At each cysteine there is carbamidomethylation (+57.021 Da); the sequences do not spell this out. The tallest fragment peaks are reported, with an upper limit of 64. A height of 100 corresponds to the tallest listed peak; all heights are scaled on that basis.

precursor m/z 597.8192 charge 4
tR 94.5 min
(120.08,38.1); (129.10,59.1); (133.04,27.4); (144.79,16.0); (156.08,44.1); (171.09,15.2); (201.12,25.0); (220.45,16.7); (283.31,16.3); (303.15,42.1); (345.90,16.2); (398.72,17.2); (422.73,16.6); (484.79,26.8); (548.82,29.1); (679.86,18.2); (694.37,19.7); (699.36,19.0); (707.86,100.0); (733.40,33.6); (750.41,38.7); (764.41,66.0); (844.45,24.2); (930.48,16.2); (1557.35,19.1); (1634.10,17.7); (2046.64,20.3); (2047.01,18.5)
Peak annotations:
m/z 156.08: y1 +H
m/z 303.15: y2 +F
m/z 733.40: y6
m/z 484.79: b8^2+
m/z 548.82: b9^2+ +Q
m/z 707.86: b12^2+ +CTG
m/z 764.41: b13^2+ +L
m/z 930.48: b16^2+ +QGF
m/z 699.36: b12-NH3^2+
m/z 120.08: imm(F)
m/z 133.04: imm(C(cam))
Plausible peptides:
1. DRIRKLADQCTGLQGFLIFH, probability 0.90
Modified residues: only the fixed ones; Error: -2.3 ppm; Source protein: Tubulin alpha chain (LOC113497986, A0A2H4WW89); Termini: one end was not made by the enzyme; Order not fixed by the main ion series: D1-D8, C10-G12, G15-F16

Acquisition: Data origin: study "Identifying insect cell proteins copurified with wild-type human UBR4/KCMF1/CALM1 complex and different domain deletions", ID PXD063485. Derived from Trichoplusia ni. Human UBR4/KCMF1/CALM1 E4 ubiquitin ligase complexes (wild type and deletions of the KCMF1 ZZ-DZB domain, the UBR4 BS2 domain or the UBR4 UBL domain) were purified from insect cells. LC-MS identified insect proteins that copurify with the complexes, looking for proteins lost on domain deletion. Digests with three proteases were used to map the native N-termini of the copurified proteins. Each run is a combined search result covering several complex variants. Recorded for this sample: strain: High Five cells; material: purified recombinant human UBR4/KCMF1/CALM1 complex with copurified insect proteins; extract: HisTrap affinity and size-exclusion purification. The proteins underwent Asp-N digestion. MS instrument: Orbitrap Exploris 480 | fragmentation: HCD.